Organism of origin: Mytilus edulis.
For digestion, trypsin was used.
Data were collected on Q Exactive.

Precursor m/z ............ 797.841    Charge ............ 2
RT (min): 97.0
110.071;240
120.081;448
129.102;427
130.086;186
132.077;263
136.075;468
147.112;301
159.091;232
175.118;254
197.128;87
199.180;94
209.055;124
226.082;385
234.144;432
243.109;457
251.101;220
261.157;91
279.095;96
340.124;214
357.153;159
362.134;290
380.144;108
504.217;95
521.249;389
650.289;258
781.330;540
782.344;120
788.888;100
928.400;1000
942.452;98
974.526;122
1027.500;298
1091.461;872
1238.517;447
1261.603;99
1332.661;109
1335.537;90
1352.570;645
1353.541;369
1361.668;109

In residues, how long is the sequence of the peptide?
Peptide length = 12 residues.

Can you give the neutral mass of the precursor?
The expression (m/z − 1.00728) × 2 evaluates to 1593.667 Da.

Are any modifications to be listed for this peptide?
None.

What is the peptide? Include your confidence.
NQNFYFMEMNTR (99%)

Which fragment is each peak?
imm. F at 120.081, imm. Y at 136.075, y(1) at 175.118, b(2)-NH3 at 226.082, b(2) at 243.109, b(3)-NH3 at 340.124, b(3) at 357.153, b(4) at 504.217, y(4) at 521.249, y(5) at 650.289, y(6) at 781.330, y(7) at 928.400, y(8) at 1091.461, y(9) at 1238.517, y(10)-NH3 at 1335.537, y(10) at 1352.570

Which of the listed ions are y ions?
y1, y4, y5, y6, y7, y8, y9 and y10.